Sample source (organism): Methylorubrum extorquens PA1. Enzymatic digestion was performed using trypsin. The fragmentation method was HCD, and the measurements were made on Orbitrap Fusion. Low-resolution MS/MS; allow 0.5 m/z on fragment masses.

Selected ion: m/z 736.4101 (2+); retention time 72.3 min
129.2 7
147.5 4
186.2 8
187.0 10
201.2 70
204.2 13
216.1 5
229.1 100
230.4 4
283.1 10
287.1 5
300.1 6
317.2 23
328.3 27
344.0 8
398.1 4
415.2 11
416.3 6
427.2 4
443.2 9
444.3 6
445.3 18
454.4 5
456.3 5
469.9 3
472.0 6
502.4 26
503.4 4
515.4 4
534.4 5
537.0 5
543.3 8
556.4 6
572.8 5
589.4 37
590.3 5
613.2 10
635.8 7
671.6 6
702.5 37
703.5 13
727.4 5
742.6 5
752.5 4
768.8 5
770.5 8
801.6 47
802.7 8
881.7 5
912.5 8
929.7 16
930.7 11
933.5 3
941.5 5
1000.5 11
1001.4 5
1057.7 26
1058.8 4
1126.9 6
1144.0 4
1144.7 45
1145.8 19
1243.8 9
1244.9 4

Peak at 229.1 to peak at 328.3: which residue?
Gap: 99.2 | Match: valine (V) | Residue mass: 99.1

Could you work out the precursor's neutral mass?
From (m/z − 1.00728) × 2 we get 1470.806 Da.

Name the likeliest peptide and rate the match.
  DLVSGAQVLSGQLGK	99%

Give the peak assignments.
229.1 -> b2; 201.2 -> a2; 801.6 -> y8; 1144.7 -> y12; 589.4 -> y6; 702.5 -> y7; 328.3 -> b3; 1057.7 -> y11; 502.4 -> y5; 317.2 -> y3; 1145.8 -> y12 iso1; 445.3 -> y4; 929.7 -> y9; 703.5 -> y7 iso1; 204.2 -> y2; 1000.5 -> y10; 415.2 -> b4; 930.7 -> y9 iso1; 1243.8 -> y13; 770.5 -> b8; 802.7 -> y8 iso1; 912.5 -> y9-NH3; 186.2 -> y2-H2O; 543.3 -> b6; 129.2 -> y1-H2O; 454.4 -> b5-H2O; 1001.4 -> y10 iso1; 572.8 -> y12++; 742.6 -> a8; 590.3 -> y6 iso1; 1058.8 -> y11 iso1; 752.5 -> b8-H2O; 427.2 -> y4-H2O; 515.4 -> a6; 1244.9 -> y13 iso1; 503.4 -> y5 iso1

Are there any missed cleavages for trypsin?
None present.

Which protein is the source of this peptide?
Helix-turn-helix transcriptional regulator (BK022_13645, A0A1S1P4R0), residues 15 to 29.

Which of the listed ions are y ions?
y2, y3, y4, y5, y6, y7, y8, y9, y10, y11, y12 and y13.